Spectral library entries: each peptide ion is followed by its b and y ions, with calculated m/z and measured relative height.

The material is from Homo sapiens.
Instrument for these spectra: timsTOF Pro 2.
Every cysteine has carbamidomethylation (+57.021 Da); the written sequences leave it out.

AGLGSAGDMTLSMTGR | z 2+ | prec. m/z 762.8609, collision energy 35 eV
386.203, Intensität 9999 <b(5)>
457.241, Intensität 3903 <b(6)>
464.229, Intensität 4760 <y(4)>
514.262, Intensität 1047 <b(7)>
551.261, Intensität 7997 <y(5)>
629.289, Intensität 9237 <b(8)>
664.345, Intensität 3332 <y(6)>
765.392, Intensität 952 <y(7)>
861.377, Intensität 2190 <b(10)>
896.433, Intensität 4665 <y(8)>
974.461, Intensität 952 <b(11)>
1011.460, Intensität 5239 <y(9)>
1068.481, Intensität 6952 <y(10)>
1139.518, Intensität 3713 <y(11)>
1226.550, Intensität 3808 <y(12)>

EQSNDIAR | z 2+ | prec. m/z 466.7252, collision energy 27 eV
246.156, Intensität 6415 <y(2)>
258.108, Intensität 5000 <b(2)>
359.240, Intensität 8300 <y(3)>
474.267, Intensität 6791 <y(4)>
588.310, Intensität 2829 <y(5)>
675.342, Intensität 9999 <y(6)>
687.294, Intensität 5849 <b(6)>
803.401, Intensität 6039 <y(7)>

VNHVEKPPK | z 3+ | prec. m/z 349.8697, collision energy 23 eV
244.166, Intensität 4851 <y(2)>
341.218, Intensität 8637 <y(3)>
349.216, Intensität 4555 <y(6)(2+)>
351.178, Intensität 4143 <b(3)>
417.745, Intensität 4555 <y(7)(2+)>
450.246, Intensität 2780 <b(4)>
451.248, Intensität 1538 <b(8)(2+)>
469.313, Intensität 3371 <y(4)>
474.767, Intensität 9999 <y(8)(2+)>
579.289, Intensität 3076 <b(5)>
598.356, Intensität 3432 <y(5)>
697.424, Intensität 7216 <y(6)>
707.383, Intensität 1243 <b(6)>
834.483, Intensität 4555 <y(7)>

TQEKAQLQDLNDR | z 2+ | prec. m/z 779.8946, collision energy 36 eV
230.114, Intensität 7123 <b(2)>
290.146, Intensität 9999 <y(2)>
359.156, Intensität 9042 <b(3)>
404.189, Intensität 7944 <y(3)>
487.251, Intensität 8080 <b(4)>
517.273, Intensität 8354 <y(4)>
558.288, Intensität 7807 <b(5)>
632.300, Intensität 3698 <y(5)>
686.347, Intensität 8627 <b(6)>
760.358, Intensität 5068 <y(6)>
799.431, Intensität 2876 <b(7)>
873.442, Intensität 7944 <y(7)>
927.489, Intensität 2876 <b(8)>
1001.501, Intensität 6440 <y(8)>
1042.516, Intensität 3288 <b(9)>
1072.538, Intensität 6987 <y(9)>
1155.600, Intensität 8217 <b(10)>
1200.633, Intensität 4108 <y(10)>
1329.676, Intensität 3562 <y(11)>
1384.670, Intensität 6850 <b(12)>

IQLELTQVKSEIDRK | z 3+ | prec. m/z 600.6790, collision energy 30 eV
242.150, Intensität 449 <b(2)>
303.214, Intensität 640 <y(2)>
355.234, Intensität 736 <b(3)>
438.251, Intensität 1119 <y(7)(2+)>
484.277, Intensität 535 <b(4)>
487.785, Intensität 765 <y(8)(2+)>
531.325, Intensität 574 <y(4)>
551.814, Intensität 526 <y(9)(2+)>
597.361, Intensität 478 <b(5)>
602.338, Intensität 736 <y(10)(2+)>
658.880, Intensität 4665 <y(11)(2+)>
660.367, Intensität 488 <y(5)>
698.408, Intensität 411 <b(6)>
723.402, Intensität 2342 <y(12)(2+)>
747.400, Intensität 1778 <y(6)>
749.412, Intensität 459 <b(13)(2+)>
779.944, Intensität 9999 <y(13)(2+)>
826.467, Intensität 420 <b(7)>
827.462, Intensität 468 <b(14)(2+)>
843.973, Intensität 2534 <y(14)(2+)>
875.495, Intensität 870 <y(7)>
925.535, Intensität 191 <b(8)>
974.563, Intensität 698 <y(8)>
1102.621, Intensität 420 <y(9)>
1203.669, Intensität 851 <y(10)>

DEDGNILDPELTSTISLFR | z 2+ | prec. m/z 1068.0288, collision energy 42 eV
644.252, Intensität 9999 <b(6)>
757.336, Intensität 3069 <b(7)>
823.467, Intensität 9887 <y(7)>
872.363, Intensität 8749 <b(8)>
924.515, Intensität 4658 <y(8)>
1037.599, Intensität 6591 <y(9)>
1263.694, Intensität 6591 <y(11)>
1378.721, Intensität 3296 <y(12)>

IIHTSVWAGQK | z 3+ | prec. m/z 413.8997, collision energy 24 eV
227.175, Intensität 2597 <b(2)>
332.193, Intensität 5746 <y(3)>
364.234, Intensität 1492 <b(3)>
403.230, Intensität 8119 <y(4)>
465.282, Intensität 4143 <b(4)>
507.262, Intensität 5029 <y(9)(2+)>
547.293, Intensität 2927 <b(10)(2+)>
552.314, Intensität 3369 <b(5)>
563.804, Intensität 5302 <y(10)(2+)>
589.309, Intensität 9999 <y(5)>
651.382, Intensität 6244 <b(6)>
775.410, Intensität 2927 <y(7)>
837.462, Intensität 1380 <b(7)>
876.457, Intensität 1603 <y(8)>
908.499, Intensität 1767 <b(8)>